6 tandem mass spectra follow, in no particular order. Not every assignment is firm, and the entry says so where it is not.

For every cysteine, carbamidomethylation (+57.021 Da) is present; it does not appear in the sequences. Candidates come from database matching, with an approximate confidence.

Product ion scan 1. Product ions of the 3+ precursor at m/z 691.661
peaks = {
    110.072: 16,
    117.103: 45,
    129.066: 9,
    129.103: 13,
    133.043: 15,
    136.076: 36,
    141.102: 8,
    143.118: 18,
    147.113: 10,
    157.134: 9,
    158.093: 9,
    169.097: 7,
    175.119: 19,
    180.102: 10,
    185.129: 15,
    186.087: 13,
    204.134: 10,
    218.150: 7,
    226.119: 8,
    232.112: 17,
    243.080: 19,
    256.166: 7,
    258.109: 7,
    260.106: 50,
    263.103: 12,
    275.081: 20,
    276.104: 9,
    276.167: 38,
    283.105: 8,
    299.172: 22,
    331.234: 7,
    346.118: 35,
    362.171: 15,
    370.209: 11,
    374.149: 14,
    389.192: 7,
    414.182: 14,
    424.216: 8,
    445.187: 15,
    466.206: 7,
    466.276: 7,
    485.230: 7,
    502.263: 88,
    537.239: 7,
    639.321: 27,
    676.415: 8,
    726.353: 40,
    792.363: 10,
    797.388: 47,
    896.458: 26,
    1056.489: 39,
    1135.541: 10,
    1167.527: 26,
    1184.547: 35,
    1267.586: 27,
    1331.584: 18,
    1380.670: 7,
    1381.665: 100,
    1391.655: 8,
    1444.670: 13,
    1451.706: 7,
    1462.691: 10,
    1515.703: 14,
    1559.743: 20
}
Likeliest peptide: VCNALALM(+15.99)QCVASHPETR
Confidence in the match: confident
Modifications: oxidation on M8
Fragment annotation: 175.12 (y1); 276.17 (y2); 502.26 (y4); 639.32 (y5); 726.35 (y6); 797.39 (y7); 896.46 (y8); 1056.49 (y9); 1184.55 (y10); 1331.58 (y11); 1444.67 (y12); 1515.70 (y13); 260.11 (b2); 374.15 (b3); 445.19 (b4); 158.09 (y1-NH3); 485.23 (y4-NH3); 1167.53 (y10-NH3); 1267.59 (y11-CH4SO); 1380.67 (y12-CH4SO); 1451.71 (y13-CH4SO); 232.11 (a2); 157.13 (internal-AL-CO); 185.13 (internal-AL); 186.09 (internal-NA); 256.17 (internal-ALA); 275.08 (internal-CN); 299.17 (internal-NAL); 346.12 (internal-CNA); 370.21 (internal-NALA); 110.07 (H immonium); 133.04 (C(cam) immonium)

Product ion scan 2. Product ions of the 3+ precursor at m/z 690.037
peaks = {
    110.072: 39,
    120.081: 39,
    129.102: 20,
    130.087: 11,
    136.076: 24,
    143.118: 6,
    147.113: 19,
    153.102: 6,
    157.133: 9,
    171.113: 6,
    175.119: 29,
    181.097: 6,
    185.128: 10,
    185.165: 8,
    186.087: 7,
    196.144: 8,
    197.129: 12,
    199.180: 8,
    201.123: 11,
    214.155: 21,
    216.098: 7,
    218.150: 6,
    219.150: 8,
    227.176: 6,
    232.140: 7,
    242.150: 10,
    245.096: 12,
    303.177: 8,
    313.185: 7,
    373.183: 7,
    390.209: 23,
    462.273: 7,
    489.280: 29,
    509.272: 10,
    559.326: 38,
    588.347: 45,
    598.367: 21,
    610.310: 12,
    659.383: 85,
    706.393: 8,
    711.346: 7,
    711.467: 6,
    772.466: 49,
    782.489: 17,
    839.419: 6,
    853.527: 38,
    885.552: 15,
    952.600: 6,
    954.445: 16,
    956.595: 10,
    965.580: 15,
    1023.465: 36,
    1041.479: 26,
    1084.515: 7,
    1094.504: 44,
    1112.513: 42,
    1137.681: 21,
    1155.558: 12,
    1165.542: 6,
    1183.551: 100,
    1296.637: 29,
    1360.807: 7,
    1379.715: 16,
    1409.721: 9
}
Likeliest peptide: RPPCVTQDSAALLAVVSQR
Confidence in the match: confident
Modifications: only the fixed ones
Fragment annotation: 175.12 (y1); 303.18 (y2); 390.21 (y3); 489.28 (y4); 588.35 (y5); 659.38 (y6); 772.47 (y7); 885.55 (y8); 956.60 (y9); 610.31 (b5); 839.42 (b7); 954.45 (b8); 1041.48 (b9); 1112.51 (b10); 1183.55 (b11); 1296.64 (b12); 1409.72 (b13); 373.18 (y3-NH3); 1023.47 (b9-H2O); 1094.50 (b10-H2O); 1165.54 (b11-H2O); 1084.52 (a10); 1155.56 (a11); 143.12 (internal-AV-CO); 157.13 (internal-AL-CO); 171.11 (internal-AV); 185.13 (internal-AL); 199.18 (internal-LL-CO); 201.12 (internal-VT); 216.10 (internal-SQ); 227.18 (internal-LL)

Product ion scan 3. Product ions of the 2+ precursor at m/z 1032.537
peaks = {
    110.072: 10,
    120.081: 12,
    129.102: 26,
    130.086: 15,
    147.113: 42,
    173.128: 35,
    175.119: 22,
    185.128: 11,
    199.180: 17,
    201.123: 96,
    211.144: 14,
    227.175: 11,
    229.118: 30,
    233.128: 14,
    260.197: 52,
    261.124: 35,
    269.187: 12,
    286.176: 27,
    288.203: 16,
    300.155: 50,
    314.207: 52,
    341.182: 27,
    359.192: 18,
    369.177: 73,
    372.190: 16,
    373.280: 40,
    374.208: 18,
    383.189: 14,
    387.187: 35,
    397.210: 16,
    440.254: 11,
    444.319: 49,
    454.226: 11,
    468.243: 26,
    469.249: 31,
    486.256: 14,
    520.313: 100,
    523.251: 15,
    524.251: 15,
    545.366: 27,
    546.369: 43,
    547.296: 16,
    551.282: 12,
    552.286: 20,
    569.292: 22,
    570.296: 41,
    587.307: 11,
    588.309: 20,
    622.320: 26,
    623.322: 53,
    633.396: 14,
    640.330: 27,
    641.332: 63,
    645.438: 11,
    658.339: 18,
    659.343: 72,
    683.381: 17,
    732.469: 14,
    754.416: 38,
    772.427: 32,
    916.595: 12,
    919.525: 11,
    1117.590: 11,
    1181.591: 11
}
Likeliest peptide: SLIINDNLDM(+15.99)GTQLPYIK
Confidence in the match: likely
Runners-up: SLIINDNLDM(+15.99)GTQIPYIK - unlikely
Fragment annotation for the first candidate: 147.11 (y1); 260.20 (y2); 520.31 (y4); 633.40 (y5); 919.53 (y8); 1181.59 (y10); 201.12 (b2); 314.21 (b3); 129.10 (y1-H2O); 130.09 (y1-NH3); 1117.59 (y10-CH4SO); 173.13 (a2); 374.21 (internal-LPY)

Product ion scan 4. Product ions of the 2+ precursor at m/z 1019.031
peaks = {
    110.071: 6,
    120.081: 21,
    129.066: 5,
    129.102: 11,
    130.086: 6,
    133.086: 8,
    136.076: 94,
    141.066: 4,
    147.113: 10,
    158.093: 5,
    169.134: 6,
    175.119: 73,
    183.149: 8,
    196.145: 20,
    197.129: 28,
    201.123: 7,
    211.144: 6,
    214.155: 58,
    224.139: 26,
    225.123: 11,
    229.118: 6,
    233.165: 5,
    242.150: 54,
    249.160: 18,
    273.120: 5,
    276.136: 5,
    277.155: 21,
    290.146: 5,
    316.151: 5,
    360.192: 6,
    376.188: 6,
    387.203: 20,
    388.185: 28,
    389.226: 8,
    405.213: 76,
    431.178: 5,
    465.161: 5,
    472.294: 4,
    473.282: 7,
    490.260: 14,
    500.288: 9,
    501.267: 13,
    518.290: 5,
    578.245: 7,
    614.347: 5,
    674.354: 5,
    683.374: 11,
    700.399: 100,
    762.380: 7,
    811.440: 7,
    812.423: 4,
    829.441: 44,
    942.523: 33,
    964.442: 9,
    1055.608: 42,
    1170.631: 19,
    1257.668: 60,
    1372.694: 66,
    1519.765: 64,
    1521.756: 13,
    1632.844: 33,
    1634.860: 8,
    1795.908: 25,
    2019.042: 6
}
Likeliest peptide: QLYLFDSDLIEPISLDR
Confidence in the match: confident
Modifications: none
Fragment annotation: 175.12 (y1); 290.15 (y2); 490.26 (y4); 700.40 (y6); 829.44 (y7); 942.52 (y8); 1055.61 (y9); 1170.63 (y10); 1257.67 (y11); 1372.69 (y12); 1519.77 (y13); 1632.84 (y14); 1795.91 (y15); 242.15 (b2); 405.21 (b3); 158.09 (y1-NH3); 273.12 (y2-NH3); 683.37 (y6-NH3); 224.14 (b2-H2O); 225.12 (b2-NH3); 387.20 (b3-H2O); 388.19 (b3-NH3); 500.29 (b4-H2O); 501.27 (b4-NH3); 762.38 (b6-H2O); 964.44 (b8-H2O); 214.16 (a2); 183.15 (internal-PI-CO); 201.12 (internal-IS); 211.14 (internal-PI); 229.12 (internal-DL); 249.16 (internal-LY-CO); 277.16 (internal-LY); 316.15 (internal-SDL); 376.19 (internal-LFD); 431.18 (internal-DSDL); 465.16 (internal-FDSD); 120.08 (F immonium); 136.08 (Y immonium)

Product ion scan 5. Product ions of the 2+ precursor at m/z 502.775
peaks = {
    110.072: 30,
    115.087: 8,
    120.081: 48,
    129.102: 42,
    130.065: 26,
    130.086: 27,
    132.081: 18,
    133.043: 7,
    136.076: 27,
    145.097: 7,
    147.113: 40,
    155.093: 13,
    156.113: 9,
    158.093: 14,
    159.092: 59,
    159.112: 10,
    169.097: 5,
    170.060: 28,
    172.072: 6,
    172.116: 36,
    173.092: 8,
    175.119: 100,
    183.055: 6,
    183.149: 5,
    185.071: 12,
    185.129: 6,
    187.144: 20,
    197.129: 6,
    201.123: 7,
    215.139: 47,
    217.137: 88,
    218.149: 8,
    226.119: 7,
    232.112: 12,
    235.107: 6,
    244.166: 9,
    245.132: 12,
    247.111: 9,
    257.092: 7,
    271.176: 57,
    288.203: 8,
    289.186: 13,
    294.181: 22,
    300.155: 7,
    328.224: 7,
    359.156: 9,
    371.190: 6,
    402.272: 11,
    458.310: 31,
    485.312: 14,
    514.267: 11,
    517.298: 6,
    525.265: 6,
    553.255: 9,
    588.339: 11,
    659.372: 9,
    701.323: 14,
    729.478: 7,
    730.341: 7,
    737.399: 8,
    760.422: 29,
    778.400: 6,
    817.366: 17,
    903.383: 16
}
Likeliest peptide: MLTAADLAAK
Confidence in the match: confident
Modifications: none
Fragment annotation: 147.11 (y1); 218.15 (y2); 289.19 (y3); 402.27 (y4); 517.30 (y5); 588.34 (y6); 659.37 (y7); 760.42 (y8); 245.13 (b2); 129.10 (y1-H2O); 130.09 (y1-NH3); 201.12 (y2-NH3); 271.18 (y3-H2O); 217.14 (a2); 300.16 (internal-ADL); 359.16 (internal-TAAD); 371.19 (internal-AADL)

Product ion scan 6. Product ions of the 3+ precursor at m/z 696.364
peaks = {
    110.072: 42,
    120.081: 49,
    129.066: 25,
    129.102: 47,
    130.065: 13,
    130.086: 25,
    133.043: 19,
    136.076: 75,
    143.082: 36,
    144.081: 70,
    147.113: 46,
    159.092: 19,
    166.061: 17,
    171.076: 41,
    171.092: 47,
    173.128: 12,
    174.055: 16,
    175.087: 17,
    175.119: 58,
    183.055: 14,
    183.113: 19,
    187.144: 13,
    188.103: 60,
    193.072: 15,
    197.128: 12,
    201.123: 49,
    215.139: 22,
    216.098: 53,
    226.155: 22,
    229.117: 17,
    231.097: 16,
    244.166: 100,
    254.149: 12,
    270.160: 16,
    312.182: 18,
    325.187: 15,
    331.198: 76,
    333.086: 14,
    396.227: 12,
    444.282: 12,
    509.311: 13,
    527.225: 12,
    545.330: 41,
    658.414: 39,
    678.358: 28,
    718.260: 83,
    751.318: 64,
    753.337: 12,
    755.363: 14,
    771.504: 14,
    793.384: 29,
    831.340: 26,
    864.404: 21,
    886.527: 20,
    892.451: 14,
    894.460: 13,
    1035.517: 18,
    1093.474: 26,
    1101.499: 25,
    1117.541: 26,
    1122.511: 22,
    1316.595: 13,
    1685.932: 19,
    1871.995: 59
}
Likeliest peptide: NTGEIRELAGCDLLTISPK
Confidence in the match: confident
Modifications: only the fixed ones
Fragment annotation: 147.11 (y1); 244.17 (y2); 331.20 (y3); 444.28 (y4); 545.33 (y5); 658.41 (y6); 771.50 (y7); 886.53 (y8); 1685.93 (y15); 1872.00 (y17); 216.10 (b2); 1316.60 (b12); 129.10 (y1-H2O); 130.09 (y1-NH3); 226.16 (y2-H2O); 188.10 (a2); 333.09 (internal-GCD); 133.04 (C(cam) immonium)

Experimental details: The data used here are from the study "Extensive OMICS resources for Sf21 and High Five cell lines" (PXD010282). The study's record names Spodoptera frugiperda and Trichoplusia ni. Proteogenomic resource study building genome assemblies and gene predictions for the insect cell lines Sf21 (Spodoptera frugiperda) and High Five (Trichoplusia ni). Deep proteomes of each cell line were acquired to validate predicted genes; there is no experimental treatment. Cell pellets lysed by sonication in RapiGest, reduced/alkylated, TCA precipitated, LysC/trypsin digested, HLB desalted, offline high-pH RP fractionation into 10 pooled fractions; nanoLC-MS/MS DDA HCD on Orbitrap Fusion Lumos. The digestion used trypsin. Fragments with a clear isotope pattern were recalculated as singly charged ions.